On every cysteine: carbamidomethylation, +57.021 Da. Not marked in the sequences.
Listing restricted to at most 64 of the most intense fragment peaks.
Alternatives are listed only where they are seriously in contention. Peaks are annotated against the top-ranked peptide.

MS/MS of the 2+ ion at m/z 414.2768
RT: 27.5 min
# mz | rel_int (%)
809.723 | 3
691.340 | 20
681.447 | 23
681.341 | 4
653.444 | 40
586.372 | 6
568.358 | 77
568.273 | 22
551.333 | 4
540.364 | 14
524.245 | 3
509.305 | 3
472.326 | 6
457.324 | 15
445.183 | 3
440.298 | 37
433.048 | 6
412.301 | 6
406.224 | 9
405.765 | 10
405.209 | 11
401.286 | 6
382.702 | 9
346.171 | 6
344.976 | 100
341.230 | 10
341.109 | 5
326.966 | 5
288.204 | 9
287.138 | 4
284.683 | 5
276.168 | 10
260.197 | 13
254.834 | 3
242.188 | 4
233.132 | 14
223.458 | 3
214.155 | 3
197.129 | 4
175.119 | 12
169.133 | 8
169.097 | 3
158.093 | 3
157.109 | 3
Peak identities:
260.197 y2 +IK
341.230 b3 +RLA
440.298 b4 +V
568.358 b5 +Q
284.683 b5++
681.447 b6 +I
242.188 y2-H2O
551.333 b5-NH3
276.168 b5-NH3++
412.301 a4
540.364 a5
653.444 a6
405.765 parent-NH3++
Best match: RLAVQIK
Confidence: 0.55
Lower-ranked matches: RLANLIK (prob. 0.25); none of these (prob. 0.20)
Precursor neutral mass: 826.539 Da

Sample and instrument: Biological source: Aquifex aeolicus. Experimental condition: strain: VF5; material: cells; medium: SME mineral medium with H2/CO2 and thiosulfate; time: late exponential phase; extract: soluble fraction. The enzyme used for digestion was trypsin. MS/MS on Q Exactive, fragmentation by HCD.